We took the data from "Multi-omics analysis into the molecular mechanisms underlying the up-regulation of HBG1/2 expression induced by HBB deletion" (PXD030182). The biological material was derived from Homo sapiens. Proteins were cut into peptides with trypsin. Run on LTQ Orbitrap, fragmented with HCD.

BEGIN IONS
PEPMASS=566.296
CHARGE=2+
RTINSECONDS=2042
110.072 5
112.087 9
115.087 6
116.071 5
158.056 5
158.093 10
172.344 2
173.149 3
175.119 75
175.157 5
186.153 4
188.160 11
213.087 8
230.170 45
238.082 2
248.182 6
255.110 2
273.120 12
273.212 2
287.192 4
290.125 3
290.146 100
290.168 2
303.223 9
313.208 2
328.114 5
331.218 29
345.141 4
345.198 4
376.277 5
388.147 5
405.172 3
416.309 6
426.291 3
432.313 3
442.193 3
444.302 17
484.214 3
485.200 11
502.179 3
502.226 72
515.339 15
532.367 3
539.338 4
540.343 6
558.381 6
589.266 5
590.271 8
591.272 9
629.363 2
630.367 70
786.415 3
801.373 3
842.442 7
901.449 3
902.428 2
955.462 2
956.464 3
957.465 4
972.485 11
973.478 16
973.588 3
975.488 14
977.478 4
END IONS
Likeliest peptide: [TMT6plex]-TIADPDDR [secure, 99%]
PTMs: a TMT 6/10/11-plex tag on the N-terminus | Calculated mass: 1130.5771 Da | Share of listed intensity explained: 73% | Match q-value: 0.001 | Protein: RNA-binding protein RO60 (RO60, P10155) | Residues: 507-514 | Specificity: one end was not made by the enzyme | Order taken from the database: none
Explained peaks: 175.12 = y1 | 290.15 = y2 | 405.17 = y3 | 502.23 = y4 | 801.37 = y7 | 331.22 = b1 | 444.30 = b2 | 515.34 = b3 | 630.37 = b4 | 842.44 = b6 | 957.47 = b7 | 158.09 = y1-NH3 | 273.12 = y2-NH3 | 388.15 = y3-NH3 | 484.21 = y4-H2O | 485.20 = y4-NH3 | 426.29 = b2-H2O | 303.22 = a1 | 416.31 = a2 | 213.09 = internal DP | 328.11 = internal DPD | 112.09 = imm R-NH3 | 230.17 = cleaved tag